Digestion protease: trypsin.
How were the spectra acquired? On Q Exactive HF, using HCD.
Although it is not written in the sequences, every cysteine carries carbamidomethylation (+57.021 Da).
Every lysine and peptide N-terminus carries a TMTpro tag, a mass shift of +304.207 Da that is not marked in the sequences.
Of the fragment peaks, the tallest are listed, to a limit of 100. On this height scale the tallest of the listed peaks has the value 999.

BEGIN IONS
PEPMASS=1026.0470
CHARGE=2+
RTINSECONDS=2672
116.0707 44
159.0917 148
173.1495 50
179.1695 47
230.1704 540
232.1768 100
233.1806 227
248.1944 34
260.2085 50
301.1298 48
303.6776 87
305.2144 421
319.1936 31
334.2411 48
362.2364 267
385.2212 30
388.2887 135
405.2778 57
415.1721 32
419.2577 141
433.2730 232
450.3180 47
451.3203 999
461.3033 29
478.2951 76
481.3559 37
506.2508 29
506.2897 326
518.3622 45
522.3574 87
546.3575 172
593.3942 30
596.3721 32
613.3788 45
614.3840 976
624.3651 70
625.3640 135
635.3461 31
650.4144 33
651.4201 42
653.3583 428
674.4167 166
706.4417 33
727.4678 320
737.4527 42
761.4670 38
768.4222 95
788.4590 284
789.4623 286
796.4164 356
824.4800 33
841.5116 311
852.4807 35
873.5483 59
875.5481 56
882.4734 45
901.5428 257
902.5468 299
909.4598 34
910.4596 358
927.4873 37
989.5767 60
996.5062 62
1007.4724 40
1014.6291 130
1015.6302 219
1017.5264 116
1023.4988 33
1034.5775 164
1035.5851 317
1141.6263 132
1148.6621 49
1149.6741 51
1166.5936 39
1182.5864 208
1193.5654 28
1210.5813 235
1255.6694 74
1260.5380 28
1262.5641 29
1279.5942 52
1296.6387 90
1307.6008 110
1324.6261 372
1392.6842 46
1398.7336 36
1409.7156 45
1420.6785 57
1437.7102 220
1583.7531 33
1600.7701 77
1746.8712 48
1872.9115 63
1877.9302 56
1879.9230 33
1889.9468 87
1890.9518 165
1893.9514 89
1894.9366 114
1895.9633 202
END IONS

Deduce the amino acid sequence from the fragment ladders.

A precursor at m/z 1026.0470 with charge 2+ means a neutral mass of 2050.079 Da.

The y ladder begins at 19.018 (water plus a proton) and is read from the C-terminus:
y1 451.3203: +432.3025 = K(+304.21)
y2 614.3840: +163.0637 = Y
y3 727.4678: +113.0838 = L/I
y4 841.5116: +114.0438 = N
y6 1141.6263: +300.1147 = a gap that could be H + Y, or N + W
y7 1255.6694: +114.0431 = N
y8 1398.7336: +143.0642 = E(+14.02)
Spacing between the final y ion and MH+: 652.35 = residues not identified by this step

b series | from N-terminus | start H+ (1.007):
b1 362.2364: +361.2291 = G with the terminal +304.21
b2 419.2577: +57.0213 = G
b3 506.2897: +87.0320 = S
b4 653.3583: +147.0686 = F
b5 796.4164: +143.0581 = E(+14.02)
b6 910.4596: +114.0432 = N
b8 1210.5813: +300.1217 = a gap that could be H + Y, or N + W
b9 1324.6261: +114.0448 = N
b10 1437.7102: +113.0841 = L/I
b11 1600.7701: +163.0599 = Y
Between the last b ion and the whole peptide (MH+ - H2O): 432.31 = K(+304.21)

These singly charged ions give only part of the sequence: GGSFE[Methyl]N[300.1217]NLYK. Mass does not tell L from I, so L stands for either.

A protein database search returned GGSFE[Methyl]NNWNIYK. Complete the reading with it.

NW accounts for the 300.1217 gap (calc. 300.122).
Total: 2050.077 Da calculated, 2050.079 Da from the precursor.

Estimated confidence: good, 90%
Assignments:
- immonium W, 159.0917
- int NW, 301.1298
- whole tag, 305.2144
- a1, 334.2411
- b1, 362.2364
- int NNW, 415.1721
- b2, 419.2577
- y1, 451.3203
- a3, 478.2951
- b3, 506.2897
- y2-H2O, 596.3721
- y2, 614.3840
- a4, 625.3640
- b4-H2O, 635.3461
- b4, 653.3583
- y3, 727.4678
- a5, 768.4222
- b5, 796.4164
- y4-NH3, 824.4800
- y4, 841.5116
- b6, 910.4596
- b7-NH3, 1007.4724
- precursor-NH3++, 1017.5264
- y6, 1141.6263
- a8, 1182.5864
- b8-NH3, 1193.5654
- b8, 1210.5813
- y7, 1255.6694
- a9, 1296.6387
- b9-NH3, 1307.6008
- b9, 1324.6261
- y8, 1398.7336
- a10, 1409.7156
- b10-NH3, 1420.6785
- b10, 1437.7102
- b11-NH3, 1583.7531
- b11, 1600.7701